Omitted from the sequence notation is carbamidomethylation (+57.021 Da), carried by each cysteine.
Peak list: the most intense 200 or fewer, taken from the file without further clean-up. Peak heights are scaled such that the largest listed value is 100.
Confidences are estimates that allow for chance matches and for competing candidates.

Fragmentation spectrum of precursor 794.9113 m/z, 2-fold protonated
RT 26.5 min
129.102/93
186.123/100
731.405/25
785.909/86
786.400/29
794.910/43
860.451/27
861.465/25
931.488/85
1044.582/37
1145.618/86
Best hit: EEGKTLAEGIGETVR
Confidence in the match: 90%
Other contenders: n/a
Mods: none; Elemental formula: C66H113N19O26; Intensity explained: 82%; Backbone bonds with an ion: 5 of 14; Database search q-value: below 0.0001; Protein match: Alpha-ketoglutaric semialdehyde dehydrogenase xylA (xylA, A0A0H3C801); Protein positions: 90-104; Order not fixed by the main ion series: E1-K4, G9-R15
Assigned peaks:
731.405  y7
860.451  y8
931.488  y9
1044.582  y10
1145.618  y11
785.909  precursor-H2O 2+
786.400  precursor-NH3 2+
794.910  precursor 2+
186.123  internal GK

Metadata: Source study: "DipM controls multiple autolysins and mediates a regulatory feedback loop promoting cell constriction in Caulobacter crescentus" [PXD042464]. The sample was taken from Caulobacter vibrioides. Sample conditions: strain: NA1000 derivative; material: cells; extract: anti-FLAG co-immunoprecipitation after formaldehyde crosslinking. The digest was prepared with trypsin. Instrument: Q Exactive Plus; fragmentation: HCD.